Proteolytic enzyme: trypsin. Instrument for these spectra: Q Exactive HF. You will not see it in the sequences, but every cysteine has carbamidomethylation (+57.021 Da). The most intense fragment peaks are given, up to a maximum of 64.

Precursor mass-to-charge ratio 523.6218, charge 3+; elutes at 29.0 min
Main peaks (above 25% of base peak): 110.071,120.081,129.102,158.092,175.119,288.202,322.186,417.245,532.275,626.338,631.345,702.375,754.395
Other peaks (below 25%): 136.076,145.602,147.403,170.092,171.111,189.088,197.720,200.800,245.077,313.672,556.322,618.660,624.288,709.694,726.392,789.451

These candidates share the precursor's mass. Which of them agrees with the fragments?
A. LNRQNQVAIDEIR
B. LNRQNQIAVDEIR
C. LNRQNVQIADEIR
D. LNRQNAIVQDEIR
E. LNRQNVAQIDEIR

Answer: B
The b and y ions that match come to 7 for A, 9 for B, 6 for C, 6 for D and 6 for E.

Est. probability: 99%
What each peak is: 158.092 = y1-NH3, 171.111 = AV internal, 175.119 = y1, 245.077 = DE internal, 288.202 = y2, 313.672 = b5 2+, 417.245 = y3, 532.275 = y4, 626.338 = b5, 631.345 = y5, 702.375 = y6, 754.395 = b6